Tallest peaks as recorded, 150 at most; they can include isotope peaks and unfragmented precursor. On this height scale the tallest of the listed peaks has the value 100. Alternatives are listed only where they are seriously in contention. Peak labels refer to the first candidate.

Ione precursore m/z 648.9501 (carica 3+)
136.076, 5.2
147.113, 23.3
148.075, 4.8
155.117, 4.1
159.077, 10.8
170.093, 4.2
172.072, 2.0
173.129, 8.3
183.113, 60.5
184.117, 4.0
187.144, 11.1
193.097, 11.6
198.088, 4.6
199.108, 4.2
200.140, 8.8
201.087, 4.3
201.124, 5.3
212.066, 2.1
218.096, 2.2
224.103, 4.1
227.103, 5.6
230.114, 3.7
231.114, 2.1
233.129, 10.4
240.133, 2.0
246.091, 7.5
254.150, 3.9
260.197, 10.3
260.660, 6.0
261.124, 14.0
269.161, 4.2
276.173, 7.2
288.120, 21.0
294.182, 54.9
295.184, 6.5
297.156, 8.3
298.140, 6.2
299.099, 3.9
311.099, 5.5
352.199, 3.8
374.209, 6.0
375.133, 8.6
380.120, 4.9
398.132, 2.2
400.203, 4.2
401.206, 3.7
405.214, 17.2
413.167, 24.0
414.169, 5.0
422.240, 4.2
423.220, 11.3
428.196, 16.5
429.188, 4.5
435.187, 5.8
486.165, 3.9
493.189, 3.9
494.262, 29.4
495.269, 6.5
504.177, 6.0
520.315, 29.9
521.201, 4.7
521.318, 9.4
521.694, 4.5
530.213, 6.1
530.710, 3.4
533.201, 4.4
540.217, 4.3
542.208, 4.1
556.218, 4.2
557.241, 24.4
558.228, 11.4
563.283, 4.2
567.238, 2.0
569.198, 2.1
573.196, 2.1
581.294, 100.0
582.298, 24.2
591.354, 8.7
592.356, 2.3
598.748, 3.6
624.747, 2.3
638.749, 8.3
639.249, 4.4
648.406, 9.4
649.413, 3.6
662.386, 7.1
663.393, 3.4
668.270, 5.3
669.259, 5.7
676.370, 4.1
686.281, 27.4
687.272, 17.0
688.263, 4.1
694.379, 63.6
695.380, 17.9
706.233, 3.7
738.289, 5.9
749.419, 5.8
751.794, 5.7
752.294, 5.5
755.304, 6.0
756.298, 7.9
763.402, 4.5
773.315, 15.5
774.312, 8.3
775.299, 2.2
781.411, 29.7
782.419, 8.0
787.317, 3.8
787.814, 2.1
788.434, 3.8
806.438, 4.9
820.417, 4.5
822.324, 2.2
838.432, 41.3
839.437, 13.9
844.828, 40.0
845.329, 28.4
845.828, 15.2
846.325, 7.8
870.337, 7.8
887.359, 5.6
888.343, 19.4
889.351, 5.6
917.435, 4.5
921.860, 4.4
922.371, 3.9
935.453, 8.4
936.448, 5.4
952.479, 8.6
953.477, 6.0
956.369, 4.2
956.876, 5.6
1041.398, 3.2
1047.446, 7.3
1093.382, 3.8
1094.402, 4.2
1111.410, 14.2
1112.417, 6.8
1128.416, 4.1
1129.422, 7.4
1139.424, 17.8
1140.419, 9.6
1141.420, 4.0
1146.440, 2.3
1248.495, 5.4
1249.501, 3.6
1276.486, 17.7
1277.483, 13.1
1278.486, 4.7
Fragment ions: y1 at 147.113, y2 at 294.182, y4 at 494.262, y5 at 581.294, y6 at 694.379, y7 at 781.411, y8 at 838.432, y9 at 952.479, y2-H2O at 276.173, y3-H2O at 405.214, y5-H2O at 563.283, y6-H2O at 676.370, y7-H2O at 763.402, y8-H2O at 820.417, y9-NH3 at 935.453, internal-SAE at 288.120, internal-LSAE at 401.206, internal-SAEF at 435.187, y2 13C at 295.184, y4 13C at 495.269, y5 13C at 582.298, y6 13C at 695.380, y7 13C at 782.419, y8 13C at 839.437, y9-NH3 13C at 936.448, y9 13C at 953.477
Suggested sequence: [+42.0106]-VMNM[+15.9949]EESNNGSLSAEFK (prob. 65%); alternatively [+42.0106]-VM[+15.9949]NMEESNNGSLSAEFK (prob. 30%)
Too few site-determining ions to place the modification firmly.
Protein's organism: Homo sapiens
Measured neutral mass: 1943.828 Da

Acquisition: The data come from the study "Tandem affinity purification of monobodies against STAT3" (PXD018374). Sample origin: Homo sapiens. Instrument used: Q Exactive.